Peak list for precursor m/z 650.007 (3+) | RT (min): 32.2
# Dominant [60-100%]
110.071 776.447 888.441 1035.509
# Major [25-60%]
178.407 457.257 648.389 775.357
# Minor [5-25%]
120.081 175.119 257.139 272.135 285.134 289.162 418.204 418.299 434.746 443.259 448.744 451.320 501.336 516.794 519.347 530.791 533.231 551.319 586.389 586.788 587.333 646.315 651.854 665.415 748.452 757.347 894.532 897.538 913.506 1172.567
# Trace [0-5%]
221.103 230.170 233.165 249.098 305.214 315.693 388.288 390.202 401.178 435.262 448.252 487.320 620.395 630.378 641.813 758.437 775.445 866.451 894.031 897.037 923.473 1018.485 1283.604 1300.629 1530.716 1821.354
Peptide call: (tmtpro)-LTEQHFIELDENR (99%)
Modifications: a TMTpro tag on the N-terminus | Intensity explained: 80% | Backbone bonds with an ion: 12 of 12 | Species: Homo sapiens | Neutral mass: 1946.999 Da | Order not shown by the fragments: none
Peak identities: 175.12 y1; 289.16 y2; 418.20 y3; 533.23 y4; 646.32 y5; 775.36 y6; 888.44 y7; 1035.51 y8; 1172.57 y9; 586.79 y9^2; 1300.63 y10; 1530.72 y12; 418.30 b1; 519.35 b2; 648.39 b3; 776.45 b4; 913.51 b5; 457.26 b5^2; 530.79 b6^2; 587.33 b7^2; 651.85 b8^2; 272.14 y2-17; 401.18 y3-17; 757.35 y6-18; 1018.49 y8-17; 1283.60 y10-17; 641.81 y10-18^2; 501.34 b2-18; 630.38 b3-18; 758.44 b4-18; 448.25 b5-18^2; 448.74 b5-17^2; 620.40 a3; 748.45 a4; 257.14 int(HF-28); 285.13 int(HF); 390.20 int(FIE); 110.07 imm. H; 120.08 imm. F; 305.21 tag ion

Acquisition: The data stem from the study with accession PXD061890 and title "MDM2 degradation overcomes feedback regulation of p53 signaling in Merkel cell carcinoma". Taxonomy: Homo sapiens. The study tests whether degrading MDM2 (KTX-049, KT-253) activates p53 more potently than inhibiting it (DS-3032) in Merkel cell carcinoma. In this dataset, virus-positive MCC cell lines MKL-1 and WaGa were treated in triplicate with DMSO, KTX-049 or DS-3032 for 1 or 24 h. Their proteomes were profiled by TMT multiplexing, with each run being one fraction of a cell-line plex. Enzyme: trypsin. Fragmentation: HCD; instrument: Orbitrap Fusion Lumos.